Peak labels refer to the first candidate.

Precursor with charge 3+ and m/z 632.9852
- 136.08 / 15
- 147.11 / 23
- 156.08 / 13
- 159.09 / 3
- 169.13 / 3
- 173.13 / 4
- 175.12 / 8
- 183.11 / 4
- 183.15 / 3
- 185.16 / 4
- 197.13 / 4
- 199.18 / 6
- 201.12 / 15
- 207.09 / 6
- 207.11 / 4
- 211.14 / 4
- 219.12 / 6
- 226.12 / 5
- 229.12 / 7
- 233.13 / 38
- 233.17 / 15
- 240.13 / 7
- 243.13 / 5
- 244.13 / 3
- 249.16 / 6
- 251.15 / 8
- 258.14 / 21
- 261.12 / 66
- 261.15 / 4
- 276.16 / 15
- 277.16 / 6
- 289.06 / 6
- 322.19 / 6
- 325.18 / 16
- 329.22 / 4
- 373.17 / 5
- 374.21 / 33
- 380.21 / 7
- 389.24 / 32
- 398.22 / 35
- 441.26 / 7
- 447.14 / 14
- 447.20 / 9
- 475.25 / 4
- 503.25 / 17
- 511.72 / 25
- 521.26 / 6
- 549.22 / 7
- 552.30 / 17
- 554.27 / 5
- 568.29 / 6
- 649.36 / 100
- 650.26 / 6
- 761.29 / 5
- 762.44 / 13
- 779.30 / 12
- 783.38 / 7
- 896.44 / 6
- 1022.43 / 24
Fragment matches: {"y1": 147.11, "y2": 276.16, "y3": 389.24, "y4": 552.30, "y5": 649.36, "y5++": 325.18, "y6": 762.44, "b3": 398.22, "b4": 549.22, "b5": 650.26, "b6": 779.30, "b8": 1022.43, "b8++": 511.72, "y2-H2O": 258.14, "b3-H2O": 380.21, "b6-H2O": 761.29, "a2": 233.17, "int. IP-CO": 183.15, "int. DL-CO": 201.12, "int. IP": 211.14, "int. DL": 229.12, "int. PY-CO": 233.13, "int. LE": 243.13, "int. KD": 244.13, "int. YL-CO": 249.16, "int. LH": 251.15, "int. PY": 261.12, "int. YL": 277.16, "int. HC(+47.98)": 289.06, "int. EKD": 373.17, "int. IPY": 374.21, "int. PYLE": 503.25, "Y immonium": 136.08}
Top hit: FLHC(+47.98)TEKDLIPYLEK
Estimated confidence: 90%
Modified residues: trioxidation on C4
Elemental formula: C86H133N19O27S
Precursor error: -0.1 ppm
Bonds covered: 11 of 14
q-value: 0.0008
From protein: U5 small nuclear ribonucleoprotein 200 kDa helicase (SNRNP200, O75643)
Species: Homo sapiens
Precursor neutral mass: 1895.934 Da
Order not shown by the fragments: F1-H3, K7-D8

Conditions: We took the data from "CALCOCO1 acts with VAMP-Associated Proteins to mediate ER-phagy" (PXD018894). Origin (species): Homo sapiens. Sample details: strain: Flp-In T-REx HEK293; material: cell lysate; genotype: stable expression of EGFP-CALCOCO1; treatment: bait: EGFP-CALCOCO1; extract: GFP immunoprecipitate. Digestion protease: trypsin. For these measurements the instrument was Q Exactive and fragmentation was done by HCD.